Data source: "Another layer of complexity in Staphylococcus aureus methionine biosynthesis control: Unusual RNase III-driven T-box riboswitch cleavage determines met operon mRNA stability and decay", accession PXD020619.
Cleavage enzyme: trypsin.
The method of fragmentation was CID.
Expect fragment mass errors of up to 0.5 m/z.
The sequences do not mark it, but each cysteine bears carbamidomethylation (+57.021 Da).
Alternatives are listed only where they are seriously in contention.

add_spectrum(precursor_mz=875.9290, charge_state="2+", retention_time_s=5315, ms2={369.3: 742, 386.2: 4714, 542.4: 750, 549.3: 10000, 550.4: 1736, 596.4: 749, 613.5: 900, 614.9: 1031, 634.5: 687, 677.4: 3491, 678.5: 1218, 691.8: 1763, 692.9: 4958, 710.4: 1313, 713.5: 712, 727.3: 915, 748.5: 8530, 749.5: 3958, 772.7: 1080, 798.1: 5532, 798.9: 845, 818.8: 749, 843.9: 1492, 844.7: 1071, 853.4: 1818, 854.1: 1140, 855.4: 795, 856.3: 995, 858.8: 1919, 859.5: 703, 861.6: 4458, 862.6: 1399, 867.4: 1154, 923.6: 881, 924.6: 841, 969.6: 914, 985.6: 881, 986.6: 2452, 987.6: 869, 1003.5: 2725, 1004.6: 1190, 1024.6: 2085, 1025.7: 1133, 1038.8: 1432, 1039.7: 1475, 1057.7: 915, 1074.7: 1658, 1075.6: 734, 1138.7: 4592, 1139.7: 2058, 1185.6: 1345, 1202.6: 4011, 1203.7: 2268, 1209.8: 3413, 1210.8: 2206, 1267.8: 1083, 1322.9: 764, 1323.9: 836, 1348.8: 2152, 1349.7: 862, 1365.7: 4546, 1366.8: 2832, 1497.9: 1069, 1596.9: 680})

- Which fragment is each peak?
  {"386.2": "y3", "549.3": "y4", "677.4": "y5", "748.5": "y6", "861.6": "y7", "1024.6": "y8", "1138.7": "y9", "1209.8": "y10", "1322.9": "y11", "542.4": "b5", "727.3": "b7", "1003.5": "b9", "1074.7": "b10", "1202.6": "b11", "1365.7": "b12", "369.3": "y3-17", "596.4": "b6-17", "710.4": "b7-17", "985.6": "b9-18", "986.6": "b9-17", "1185.6": "b11-17", "1348.8": "b12-17", "550.4": "y4 M+1", "678.5": "y5 M+1", "749.5": "y6 M+1", "862.6": "y7 M+1", "987.6": "b9-17 M+1", "1004.6": "b9 M+1", "1025.7": "y8 M+1", "1075.6": "b10 M+1", "1139.7": "y9 M+1", "1203.7": "b11 M+1", "1210.8": "y10 M+1", "1349.7": "b12-17 M+1", "1366.8": "b12 M+1"}

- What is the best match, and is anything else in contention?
  ANDQLANYIAQYPNR
Match probability: 0.99

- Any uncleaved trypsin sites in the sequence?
  Zero missed sites.